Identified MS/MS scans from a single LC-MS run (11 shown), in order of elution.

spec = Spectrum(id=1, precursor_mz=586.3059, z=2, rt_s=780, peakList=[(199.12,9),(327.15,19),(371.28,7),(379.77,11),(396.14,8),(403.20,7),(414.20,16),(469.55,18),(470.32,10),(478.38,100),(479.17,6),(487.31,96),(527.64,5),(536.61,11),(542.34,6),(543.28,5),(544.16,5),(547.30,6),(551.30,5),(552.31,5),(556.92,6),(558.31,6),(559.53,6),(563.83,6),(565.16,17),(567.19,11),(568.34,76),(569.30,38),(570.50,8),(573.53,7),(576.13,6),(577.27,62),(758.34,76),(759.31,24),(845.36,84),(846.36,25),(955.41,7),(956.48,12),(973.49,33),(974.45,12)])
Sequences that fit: {"VVQSPNGSANAK": "99%"}
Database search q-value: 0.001
Precursor neutral mass: 1170.597 Da
Peaks accounted for: 199.12 b2 | 327.15 b3 | 379.77 y8++ | 396.14 b4-H2O | 403.20 y4 | 414.20 b4 | 478.38 y10-H2O++ | 487.31 y10++ | 536.61 y11++ | 547.30 y6 | 577.27 p-H2O++ | 758.34 y8 | 759.31 y8 isotope | 845.36 y9 | 846.36 y9 isotope | 955.41 y10-H2O | 956.48 y10-NH3 | 973.49 y10 | 974.45 y10 isotope

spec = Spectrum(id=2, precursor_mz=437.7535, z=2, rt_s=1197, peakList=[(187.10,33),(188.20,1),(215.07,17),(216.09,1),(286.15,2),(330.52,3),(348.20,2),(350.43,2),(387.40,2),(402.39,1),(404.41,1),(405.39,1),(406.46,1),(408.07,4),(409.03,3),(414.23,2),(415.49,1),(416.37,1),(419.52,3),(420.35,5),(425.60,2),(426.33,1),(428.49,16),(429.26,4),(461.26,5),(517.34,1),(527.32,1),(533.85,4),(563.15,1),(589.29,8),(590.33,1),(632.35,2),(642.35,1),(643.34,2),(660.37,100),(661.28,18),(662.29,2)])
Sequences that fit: {"TIAQLNSK": "99%"}
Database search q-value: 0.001
Precursor neutral mass: 873.492 Da
Peaks accounted for: 187.10 a2 | 215.07 b2 | 286.15 b3 | 348.20 y3 | 387.40 y7++ | 428.49 p-H2O++ | 461.26 y4 | 589.29 y5 | 590.33 y5 isotope | 643.34 y6-NH3 | 660.37 y6 | 661.28 y6 isotope

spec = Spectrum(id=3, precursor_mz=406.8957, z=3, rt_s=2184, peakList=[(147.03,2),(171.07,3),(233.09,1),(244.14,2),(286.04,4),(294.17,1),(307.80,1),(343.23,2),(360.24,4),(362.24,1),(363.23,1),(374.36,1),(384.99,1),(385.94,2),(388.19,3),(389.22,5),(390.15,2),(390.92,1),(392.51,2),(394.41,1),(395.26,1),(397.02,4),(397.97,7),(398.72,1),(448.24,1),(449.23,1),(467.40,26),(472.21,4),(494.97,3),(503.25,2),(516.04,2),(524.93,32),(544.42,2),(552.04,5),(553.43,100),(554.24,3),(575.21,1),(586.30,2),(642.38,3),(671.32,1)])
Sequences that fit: {"LGDYKGIEVPK": "99%"}
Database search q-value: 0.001
Precursor neutral mass: 1217.665 Da
Peaks accounted for: 171.07 b2 | 286.04 b3 | 343.23 y3 | 385.94 y7++ | 467.40 y8++ | 472.21 y4 | 524.93 y9++ | 553.43 y10++ | 642.38 y6

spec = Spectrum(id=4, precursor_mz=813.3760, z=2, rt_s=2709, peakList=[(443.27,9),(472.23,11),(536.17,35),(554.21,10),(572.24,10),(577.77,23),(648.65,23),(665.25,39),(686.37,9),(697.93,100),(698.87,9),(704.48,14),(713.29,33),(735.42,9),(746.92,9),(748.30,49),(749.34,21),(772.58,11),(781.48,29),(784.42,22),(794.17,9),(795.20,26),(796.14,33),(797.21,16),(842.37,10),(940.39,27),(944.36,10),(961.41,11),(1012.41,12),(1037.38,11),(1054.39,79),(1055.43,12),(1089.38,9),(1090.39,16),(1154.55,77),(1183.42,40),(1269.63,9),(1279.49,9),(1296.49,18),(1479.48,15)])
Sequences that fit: {"SIELENQFENM[+15.9949]GAK": "99%"}
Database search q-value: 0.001
Precursor neutral mass: 1624.737 Da
Peaks accounted for: 443.27 b4 | 536.17 y5 | 554.21 b5-H2O | 572.24 b5 | 648.65 y11++ | 665.25 y6 | 686.37 b6 | 713.29 y12++ | 795.20 y7-NH3 | 940.39 y8 | 944.36 b8-NH3 | 961.41 b8 | 1037.38 y9-NH3 | 1054.39 y9 | 1055.43 y9 isotope | 1090.39 b9 | 1183.42 y10 | 1279.49 y11-NH3 | 1296.49 y11 | 1479.48 b13

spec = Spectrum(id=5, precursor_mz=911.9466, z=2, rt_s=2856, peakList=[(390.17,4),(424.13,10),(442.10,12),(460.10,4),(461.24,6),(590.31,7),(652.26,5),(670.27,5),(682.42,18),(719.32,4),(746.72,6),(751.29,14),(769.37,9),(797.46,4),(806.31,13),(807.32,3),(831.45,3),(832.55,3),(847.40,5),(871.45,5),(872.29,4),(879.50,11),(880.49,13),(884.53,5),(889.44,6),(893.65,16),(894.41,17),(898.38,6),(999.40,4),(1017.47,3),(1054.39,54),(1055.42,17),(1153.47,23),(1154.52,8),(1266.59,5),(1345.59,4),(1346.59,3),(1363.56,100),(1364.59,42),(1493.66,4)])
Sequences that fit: {"GTATEPIVFTSEEAAGSR": "99%"}
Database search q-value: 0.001
Precursor neutral mass: 1821.879 Da
Peaks accounted for: 390.17 y4 | 442.10 b5-H2O | 460.10 b5 | 461.24 y5 | 590.31 y6 | 652.26 b7-H2O | 670.27 b7 | 682.42 y13++ | 719.32 y7 | 746.72 y14++ | 751.29 b8-H2O | 769.37 b8 | 797.46 y15++ | 806.31 y8 | 807.32 y8 isotope | 889.44 y9-H2O | 898.38 b9-H2O | 999.40 b10-H2O | 1017.47 b10 | 1054.39 y10 | 1055.42 y10 isotope | 1153.47 y11 | 1154.52 y11 isotope | 1266.59 y12 | 1363.56 y13 | 1364.59 y13 isotope

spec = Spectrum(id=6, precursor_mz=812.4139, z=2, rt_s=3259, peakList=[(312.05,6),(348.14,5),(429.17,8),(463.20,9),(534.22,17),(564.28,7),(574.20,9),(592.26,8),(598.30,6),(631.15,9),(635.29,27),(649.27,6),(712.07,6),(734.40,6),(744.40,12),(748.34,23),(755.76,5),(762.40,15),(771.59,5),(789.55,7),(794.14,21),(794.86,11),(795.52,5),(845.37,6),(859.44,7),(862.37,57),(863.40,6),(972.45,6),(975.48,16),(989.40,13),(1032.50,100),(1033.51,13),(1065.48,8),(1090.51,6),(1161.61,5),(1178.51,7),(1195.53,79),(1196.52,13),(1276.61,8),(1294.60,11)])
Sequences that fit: {"LSEVYGLNLTADSNK": "99%"}
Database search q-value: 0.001
Precursor neutral mass: 1622.813 Da
Peaks accounted for: 312.05 b3-H2O | 348.14 y3 | 429.17 b4 | 463.20 y4 | 534.22 y5 | 564.28 a5 | 574.20 b5-H2O | 592.26 b5 | 598.30 y11++ | 631.15 b6-H2O | 635.29 y6 | 649.27 b6 | 734.40 a7 | 744.40 b7-H2O | 748.34 y7 | 755.76 y14++ | 762.40 b7 | 845.37 y8-NH3 | 859.44 b8-NH3 | 862.37 y8 | 863.40 y8 isotope | 972.45 b9-NH3 | 975.48 y9 | 989.40 b9 | 1032.50 y10 | 1033.51 y10 isotope | 1090.51 b10 | 1161.61 b11 | 1178.51 y11-NH3 | 1195.53 y11 | 1196.52 y11 isotope | 1276.61 b12 | 1294.60 y12

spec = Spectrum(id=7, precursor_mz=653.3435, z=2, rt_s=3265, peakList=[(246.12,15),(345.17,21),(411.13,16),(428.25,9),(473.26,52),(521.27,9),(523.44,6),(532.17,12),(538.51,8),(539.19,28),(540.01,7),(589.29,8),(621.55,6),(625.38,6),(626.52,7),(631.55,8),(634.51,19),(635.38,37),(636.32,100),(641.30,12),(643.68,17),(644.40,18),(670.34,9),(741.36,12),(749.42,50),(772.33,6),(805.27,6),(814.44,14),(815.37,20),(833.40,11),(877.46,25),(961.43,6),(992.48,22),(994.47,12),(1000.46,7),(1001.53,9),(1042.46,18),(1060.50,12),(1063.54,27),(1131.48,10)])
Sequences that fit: {"ELADQLYQVAR": "99%"}
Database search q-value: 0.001
Precursor neutral mass: 1304.672 Da
Peaks accounted for: 246.12 y2 | 345.17 y3 | 411.13 b4-H2O | 473.26 y4 | 523.44 y9-H2O++ | 532.17 y9++ | 539.19 b5-H2O | 540.01 b5-H2O isotope | 589.29 y10++ | 636.32 y5 | 644.40 p-H2O++ | 670.34 b6 | 749.42 y6 | 815.37 b7-H2O | 833.40 b7 | 877.46 y7 | 961.43 b8 | 992.48 y8 | 1042.46 b9-H2O | 1060.50 b9 | 1063.54 y9 | 1131.48 b10

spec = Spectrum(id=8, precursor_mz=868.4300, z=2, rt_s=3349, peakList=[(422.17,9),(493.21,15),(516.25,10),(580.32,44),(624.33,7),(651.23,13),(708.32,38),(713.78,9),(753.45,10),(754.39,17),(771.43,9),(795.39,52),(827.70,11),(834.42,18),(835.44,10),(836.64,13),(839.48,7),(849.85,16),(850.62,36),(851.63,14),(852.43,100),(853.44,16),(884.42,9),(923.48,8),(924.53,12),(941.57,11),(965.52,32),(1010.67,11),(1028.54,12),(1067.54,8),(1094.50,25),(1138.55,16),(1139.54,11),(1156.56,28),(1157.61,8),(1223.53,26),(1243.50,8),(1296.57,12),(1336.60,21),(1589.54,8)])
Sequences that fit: {"ANTILEELGSGASAQM[+15.9949]K": "99%"}
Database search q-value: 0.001
Precursor neutral mass: 1734.845 Da
Peaks accounted for: 422.17 y3 | 493.21 y4 | 580.32 y5 | 624.33 b6-H2O | 651.23 y6 | 708.32 y7 | 753.45 b7-H2O | 754.39 b7-NH3 | 771.43 b7 | 795.39 y8 | 834.42 y9-H2O | 835.44 y9-H2O isotope | 852.43 y9 | 853.44 y9 isotope | 884.42 b8 | 923.48 b9-H2O | 924.53 b9-NH3 | 941.57 b9 | 965.52 y10 | 1028.54 b10 | 1067.54 b11-H2O | 1094.50 y11 | 1138.55 b12-H2O | 1156.56 b12 | 1157.61 b12 isotope | 1223.53 y12 | 1243.50 b13 | 1296.57 b14-H2O | 1336.60 y13 | 1589.54 b16

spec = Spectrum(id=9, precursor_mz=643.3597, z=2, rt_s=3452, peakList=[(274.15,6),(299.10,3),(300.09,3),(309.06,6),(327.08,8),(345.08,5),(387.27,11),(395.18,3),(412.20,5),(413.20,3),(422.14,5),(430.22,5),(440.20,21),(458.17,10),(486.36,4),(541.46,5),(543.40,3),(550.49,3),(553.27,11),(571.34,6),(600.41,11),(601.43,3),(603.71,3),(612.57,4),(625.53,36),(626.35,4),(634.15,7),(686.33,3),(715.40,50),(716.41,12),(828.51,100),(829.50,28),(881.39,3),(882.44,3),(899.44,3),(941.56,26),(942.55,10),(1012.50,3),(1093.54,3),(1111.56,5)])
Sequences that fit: {"ADGTIIDNVIVR": "99%"}
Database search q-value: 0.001
Precursor neutral mass: 1284.705 Da
Peaks accounted for: 274.15 y2 | 327.08 b4-H2O | 345.08 b4 | 387.27 y3 | 430.22 a5 | 440.20 b5-H2O | 458.17 b5 | 486.36 y4 | 543.40 a6 | 550.49 y10++ | 553.27 b6-H2O | 571.34 b6 | 600.41 y5 | 601.43 y5 isotope | 686.33 b7 | 715.40 y6 | 716.41 y6 isotope | 828.51 y7 | 829.50 y7 isotope | 881.39 b9-H2O | 899.44 b9 | 941.56 y8 | 942.55 y8 isotope | 1012.50 b10 | 1093.54 b11-H2O | 1111.56 b11

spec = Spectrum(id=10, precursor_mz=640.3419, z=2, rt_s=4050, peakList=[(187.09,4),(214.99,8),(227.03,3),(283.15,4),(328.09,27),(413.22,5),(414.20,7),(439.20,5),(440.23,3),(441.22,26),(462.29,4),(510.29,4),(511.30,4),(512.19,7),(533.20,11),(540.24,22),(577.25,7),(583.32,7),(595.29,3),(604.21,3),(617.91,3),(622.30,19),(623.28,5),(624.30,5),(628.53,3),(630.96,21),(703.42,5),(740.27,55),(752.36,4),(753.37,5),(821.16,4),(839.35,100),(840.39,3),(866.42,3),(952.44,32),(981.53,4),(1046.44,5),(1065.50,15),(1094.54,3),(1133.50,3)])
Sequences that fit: {"DVLIVYDDLSK": "99%"}
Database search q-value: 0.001
Precursor neutral mass: 1278.669 Da
Peaks accounted for: 187.09 a2 | 214.99 b2 | 328.09 b3 | 413.22 a4 | 441.22 b4 | 462.29 y4 | 533.20 y9++ | 540.24 b5 | 577.25 y5 | 630.96 p-H2O++ | 703.42 b6 | 740.27 y6 | 839.35 y7 | 840.39 y7 isotope | 952.44 y8 | 1046.44 b9 | 1065.50 y9 | 1133.50 b10

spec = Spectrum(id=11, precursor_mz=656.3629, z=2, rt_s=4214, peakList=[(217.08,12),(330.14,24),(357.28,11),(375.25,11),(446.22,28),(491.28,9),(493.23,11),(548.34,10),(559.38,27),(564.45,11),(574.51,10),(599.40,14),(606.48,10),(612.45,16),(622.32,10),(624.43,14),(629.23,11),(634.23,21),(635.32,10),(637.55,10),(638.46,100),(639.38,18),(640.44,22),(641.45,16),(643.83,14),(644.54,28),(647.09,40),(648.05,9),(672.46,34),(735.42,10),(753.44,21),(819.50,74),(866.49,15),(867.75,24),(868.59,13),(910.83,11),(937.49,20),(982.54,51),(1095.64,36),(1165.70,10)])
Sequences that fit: {"SELYFIIAEVK": "99%"}
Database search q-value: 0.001
Precursor neutral mass: 1310.711 Da
Peaks accounted for: 217.08 b2 | 330.14 b3 | 357.28 y3-H2O | 375.25 y3 | 446.22 y4 | 493.23 b4 | 548.34 y9++ | 559.38 y5 | 622.32 b5-H2O | 640.44 b5 | 647.09 p-H2O++ | 672.46 y6 | 735.42 b6-H2O | 753.44 b6 | 819.50 y7 | 866.49 b7 | 937.49 b8 | 982.54 y8 | 1095.64 y9 | 1165.70 b10

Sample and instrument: The digestion used trypsin. Run on LTQ Orbitrap Velos, fragmented with CID. Low-resolution MS/MS; allow 0.5 m/z on fragment masses.